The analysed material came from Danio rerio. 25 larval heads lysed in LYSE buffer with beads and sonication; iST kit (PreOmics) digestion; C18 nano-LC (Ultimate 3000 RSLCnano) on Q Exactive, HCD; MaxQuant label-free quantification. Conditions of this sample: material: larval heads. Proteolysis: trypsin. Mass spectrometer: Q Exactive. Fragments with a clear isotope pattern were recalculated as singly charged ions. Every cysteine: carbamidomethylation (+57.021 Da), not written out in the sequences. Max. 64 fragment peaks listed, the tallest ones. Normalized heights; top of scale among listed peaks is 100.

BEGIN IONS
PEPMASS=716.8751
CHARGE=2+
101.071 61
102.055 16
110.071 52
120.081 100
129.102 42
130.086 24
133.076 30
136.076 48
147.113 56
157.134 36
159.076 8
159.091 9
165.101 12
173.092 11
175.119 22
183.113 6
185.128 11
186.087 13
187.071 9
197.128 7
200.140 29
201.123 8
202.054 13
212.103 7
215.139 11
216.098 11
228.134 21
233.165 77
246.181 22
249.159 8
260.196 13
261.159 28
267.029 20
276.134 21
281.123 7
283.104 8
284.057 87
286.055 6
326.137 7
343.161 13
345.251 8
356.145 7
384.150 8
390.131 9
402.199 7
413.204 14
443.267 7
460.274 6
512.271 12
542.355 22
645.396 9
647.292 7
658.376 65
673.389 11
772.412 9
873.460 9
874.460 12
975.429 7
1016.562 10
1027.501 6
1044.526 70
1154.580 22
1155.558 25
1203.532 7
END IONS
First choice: LFQGNTNPTDVVK (prob. 99%)
Mods: none
Molecular formula: C63H101N17O21
Error: -0.1 ppm
Source protein: Neuropilin-1a (nrp1a, Q8QFX6)
Position in protein: 378-390
Species: Danio rerio
Precursor neutral mass: 1431.736 Da
Order not fixed by the main ion series: L1-F2, G4-N5, P8-T9
Identified fragments: 120.08: imm. F, 233.17: a2+, 1044.53: y10+, 658.38: y6+, 101.07: imm. Q, 147.11: y1+, 129.10: y1-H2O+, 261.16: b2+, 1155.56: y11-NH3+, 130.09: y1-NH3+, 246.18: y2+, 1154.58: y11-H2O+, 413.20: PTDV internal, 512.27: PTDVV internal, 873.46: y8+, 772.41: y7+, 345.25: y3+, 460.27: y4+, 1027.50: y10-NH3+